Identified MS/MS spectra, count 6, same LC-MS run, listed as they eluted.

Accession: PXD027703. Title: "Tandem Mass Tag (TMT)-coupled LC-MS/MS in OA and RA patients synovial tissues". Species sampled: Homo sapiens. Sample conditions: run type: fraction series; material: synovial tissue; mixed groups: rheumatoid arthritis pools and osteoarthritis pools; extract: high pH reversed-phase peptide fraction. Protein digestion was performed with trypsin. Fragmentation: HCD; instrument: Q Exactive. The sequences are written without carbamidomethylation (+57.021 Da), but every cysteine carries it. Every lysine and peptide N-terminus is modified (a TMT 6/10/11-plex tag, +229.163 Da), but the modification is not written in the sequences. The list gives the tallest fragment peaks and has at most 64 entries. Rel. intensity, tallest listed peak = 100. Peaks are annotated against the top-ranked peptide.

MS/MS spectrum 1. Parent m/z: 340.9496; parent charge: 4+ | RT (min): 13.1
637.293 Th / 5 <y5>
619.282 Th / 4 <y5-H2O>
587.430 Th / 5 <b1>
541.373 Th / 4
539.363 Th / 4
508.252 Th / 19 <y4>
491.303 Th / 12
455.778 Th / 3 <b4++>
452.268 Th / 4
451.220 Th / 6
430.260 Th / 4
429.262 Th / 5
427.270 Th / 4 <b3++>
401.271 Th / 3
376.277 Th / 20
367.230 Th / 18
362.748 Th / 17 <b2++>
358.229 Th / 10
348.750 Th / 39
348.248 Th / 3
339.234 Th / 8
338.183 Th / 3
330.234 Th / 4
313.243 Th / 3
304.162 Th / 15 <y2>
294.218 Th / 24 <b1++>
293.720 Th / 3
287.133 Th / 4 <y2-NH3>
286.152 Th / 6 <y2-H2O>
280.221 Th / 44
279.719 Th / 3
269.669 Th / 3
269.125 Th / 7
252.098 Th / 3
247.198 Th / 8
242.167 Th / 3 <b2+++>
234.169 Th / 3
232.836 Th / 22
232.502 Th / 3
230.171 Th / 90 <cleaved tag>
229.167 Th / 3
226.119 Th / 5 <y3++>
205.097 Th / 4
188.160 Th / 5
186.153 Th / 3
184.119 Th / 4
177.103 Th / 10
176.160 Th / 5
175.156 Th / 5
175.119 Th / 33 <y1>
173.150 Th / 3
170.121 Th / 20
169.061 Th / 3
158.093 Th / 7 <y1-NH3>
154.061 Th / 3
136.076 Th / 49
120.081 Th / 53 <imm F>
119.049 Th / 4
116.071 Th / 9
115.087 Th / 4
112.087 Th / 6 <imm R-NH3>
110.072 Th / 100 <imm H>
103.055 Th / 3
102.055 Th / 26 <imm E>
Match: KHEGFER
Chance of being right: 99%
Molecular formula: C55[13C]8H99N15[15N]2O16
Precursor error: +2.1 ppm
Explained intensity: 53%
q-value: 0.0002
Stretches of unproven order: none

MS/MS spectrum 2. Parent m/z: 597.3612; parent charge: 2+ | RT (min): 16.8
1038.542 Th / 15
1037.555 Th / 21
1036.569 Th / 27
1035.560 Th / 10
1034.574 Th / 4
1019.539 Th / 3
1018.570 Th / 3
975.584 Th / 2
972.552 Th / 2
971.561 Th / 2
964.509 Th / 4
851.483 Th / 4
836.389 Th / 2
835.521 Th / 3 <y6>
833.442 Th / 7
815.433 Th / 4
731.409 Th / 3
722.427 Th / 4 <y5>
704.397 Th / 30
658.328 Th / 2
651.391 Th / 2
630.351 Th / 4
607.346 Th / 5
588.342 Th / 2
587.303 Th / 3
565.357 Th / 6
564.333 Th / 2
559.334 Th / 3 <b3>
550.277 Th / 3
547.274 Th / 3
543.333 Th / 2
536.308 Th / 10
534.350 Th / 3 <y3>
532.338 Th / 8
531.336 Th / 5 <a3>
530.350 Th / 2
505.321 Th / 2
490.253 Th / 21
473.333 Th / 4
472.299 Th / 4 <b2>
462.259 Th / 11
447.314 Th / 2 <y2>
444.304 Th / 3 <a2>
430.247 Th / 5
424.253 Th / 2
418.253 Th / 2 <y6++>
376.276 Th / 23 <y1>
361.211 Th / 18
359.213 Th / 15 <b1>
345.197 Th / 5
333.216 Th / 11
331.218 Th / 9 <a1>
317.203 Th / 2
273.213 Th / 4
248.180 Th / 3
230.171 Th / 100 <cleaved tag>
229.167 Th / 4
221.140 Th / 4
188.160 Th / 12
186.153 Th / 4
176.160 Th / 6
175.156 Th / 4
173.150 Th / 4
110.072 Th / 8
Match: EISTSAK
Chance of being right: 99%
Molecular formula: C46[13C]8H94N10[15N]2O17
Precursor error: +0.8 ppm
Explained intensity: 35%
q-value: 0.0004
Stretches of unproven order: none

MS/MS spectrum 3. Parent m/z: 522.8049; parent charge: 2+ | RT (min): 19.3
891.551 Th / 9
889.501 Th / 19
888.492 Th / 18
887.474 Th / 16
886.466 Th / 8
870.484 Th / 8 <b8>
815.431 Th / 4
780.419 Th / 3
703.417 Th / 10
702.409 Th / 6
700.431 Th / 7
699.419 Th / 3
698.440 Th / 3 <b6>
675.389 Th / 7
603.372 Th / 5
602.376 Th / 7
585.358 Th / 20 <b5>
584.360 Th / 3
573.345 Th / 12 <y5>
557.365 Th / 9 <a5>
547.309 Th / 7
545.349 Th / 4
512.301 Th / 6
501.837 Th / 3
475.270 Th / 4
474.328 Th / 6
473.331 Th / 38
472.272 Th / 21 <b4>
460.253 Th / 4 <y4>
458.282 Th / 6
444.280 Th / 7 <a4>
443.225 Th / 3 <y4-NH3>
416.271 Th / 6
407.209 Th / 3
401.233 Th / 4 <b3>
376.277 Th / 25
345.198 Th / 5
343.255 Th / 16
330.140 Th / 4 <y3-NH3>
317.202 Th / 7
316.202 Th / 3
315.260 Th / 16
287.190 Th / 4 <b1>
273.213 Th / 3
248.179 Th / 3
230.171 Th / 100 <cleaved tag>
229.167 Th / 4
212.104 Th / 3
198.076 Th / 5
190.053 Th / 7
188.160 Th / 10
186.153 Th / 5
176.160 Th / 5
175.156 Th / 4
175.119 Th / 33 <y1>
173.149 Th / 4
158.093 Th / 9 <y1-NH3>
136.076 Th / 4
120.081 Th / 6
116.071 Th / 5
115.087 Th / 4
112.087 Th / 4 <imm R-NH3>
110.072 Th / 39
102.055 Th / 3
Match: GGGALLGDR
Chance of being right: 99%
Molecular formula: C41[13C]4H78N13[15N]O14
Precursor error: +2.5 ppm
Explained intensity: 38%
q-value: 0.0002
Stretches of unproven order: G7-D8

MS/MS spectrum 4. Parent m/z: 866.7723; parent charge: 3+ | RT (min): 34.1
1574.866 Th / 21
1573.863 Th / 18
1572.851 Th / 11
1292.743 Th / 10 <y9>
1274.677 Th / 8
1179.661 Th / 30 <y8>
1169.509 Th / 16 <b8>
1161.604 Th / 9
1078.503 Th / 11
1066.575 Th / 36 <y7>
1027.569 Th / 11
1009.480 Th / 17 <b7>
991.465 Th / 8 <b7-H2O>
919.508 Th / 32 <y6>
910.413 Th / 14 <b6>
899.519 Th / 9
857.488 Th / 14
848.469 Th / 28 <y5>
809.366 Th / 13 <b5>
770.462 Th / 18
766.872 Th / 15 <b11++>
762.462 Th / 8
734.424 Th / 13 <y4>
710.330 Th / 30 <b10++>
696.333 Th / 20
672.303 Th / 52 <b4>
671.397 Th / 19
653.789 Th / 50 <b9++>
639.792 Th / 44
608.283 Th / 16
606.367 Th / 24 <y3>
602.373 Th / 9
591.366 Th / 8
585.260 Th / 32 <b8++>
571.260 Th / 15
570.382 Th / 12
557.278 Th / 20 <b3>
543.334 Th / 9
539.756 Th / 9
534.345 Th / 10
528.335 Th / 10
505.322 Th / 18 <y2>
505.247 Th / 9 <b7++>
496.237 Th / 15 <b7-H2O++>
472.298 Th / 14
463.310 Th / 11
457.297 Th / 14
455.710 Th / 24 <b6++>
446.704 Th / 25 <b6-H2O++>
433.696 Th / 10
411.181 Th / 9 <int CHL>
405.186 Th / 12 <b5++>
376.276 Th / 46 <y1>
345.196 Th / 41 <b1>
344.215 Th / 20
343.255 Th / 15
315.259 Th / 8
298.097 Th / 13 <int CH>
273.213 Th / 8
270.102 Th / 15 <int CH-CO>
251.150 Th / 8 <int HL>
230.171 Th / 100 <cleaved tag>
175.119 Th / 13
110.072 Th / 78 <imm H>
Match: DPDDHTVCHLLFANQTEK
Chance of being right: 99%
Molecular formula: C107[13C]8H178N28[15N]2O36S
Precursor error: +0.0 ppm
Explained intensity: 66%
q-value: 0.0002
Stretches of unproven order: P2-D3

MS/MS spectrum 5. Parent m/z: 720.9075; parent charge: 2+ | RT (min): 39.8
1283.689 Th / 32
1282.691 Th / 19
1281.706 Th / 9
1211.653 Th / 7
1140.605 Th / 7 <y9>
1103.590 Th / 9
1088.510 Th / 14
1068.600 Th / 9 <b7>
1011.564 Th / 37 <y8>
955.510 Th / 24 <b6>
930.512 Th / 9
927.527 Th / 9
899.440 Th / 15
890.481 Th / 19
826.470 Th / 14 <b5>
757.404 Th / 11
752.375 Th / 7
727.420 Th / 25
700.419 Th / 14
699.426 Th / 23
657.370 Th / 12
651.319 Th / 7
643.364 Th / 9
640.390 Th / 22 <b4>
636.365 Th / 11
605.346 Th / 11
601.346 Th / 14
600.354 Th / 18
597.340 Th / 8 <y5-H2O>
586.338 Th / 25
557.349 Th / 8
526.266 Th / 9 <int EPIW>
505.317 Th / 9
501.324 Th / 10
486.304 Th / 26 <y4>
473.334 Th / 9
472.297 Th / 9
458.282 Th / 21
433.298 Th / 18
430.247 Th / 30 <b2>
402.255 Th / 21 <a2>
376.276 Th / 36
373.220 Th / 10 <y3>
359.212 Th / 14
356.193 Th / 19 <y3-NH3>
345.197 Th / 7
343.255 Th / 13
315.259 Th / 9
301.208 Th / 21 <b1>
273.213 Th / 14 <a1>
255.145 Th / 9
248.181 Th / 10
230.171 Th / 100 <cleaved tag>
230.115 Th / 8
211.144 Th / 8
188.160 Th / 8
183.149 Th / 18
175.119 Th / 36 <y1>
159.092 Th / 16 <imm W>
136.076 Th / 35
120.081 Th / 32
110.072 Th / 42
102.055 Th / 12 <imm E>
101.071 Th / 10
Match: AEPIWELPTR
Chance of being right: 99%
Molecular formula: C64[13C]4H106N15[15N]O18
Precursor error: +2.0 ppm
Explained intensity: 39%
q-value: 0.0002
Stretches of unproven order: P3-I4, P8-T9

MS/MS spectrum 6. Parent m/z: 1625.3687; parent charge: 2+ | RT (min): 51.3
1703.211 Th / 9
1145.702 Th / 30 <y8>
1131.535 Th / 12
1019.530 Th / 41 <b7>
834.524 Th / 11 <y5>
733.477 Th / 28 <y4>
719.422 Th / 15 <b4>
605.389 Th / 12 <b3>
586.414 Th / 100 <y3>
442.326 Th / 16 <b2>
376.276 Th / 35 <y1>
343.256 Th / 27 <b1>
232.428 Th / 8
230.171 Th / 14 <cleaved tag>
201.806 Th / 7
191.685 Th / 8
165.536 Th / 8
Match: IVYNNADGTEINEVEVDPITTFPLK
Chance of being right: 90%
Molecular formula: C141[13C]8H235N31[15N]2O47
Precursor error: +0.2 ppm
Explained intensity: 86%
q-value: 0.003
Stretches of unproven order: N5-D7, G8-D17, P18-T20, P23-L24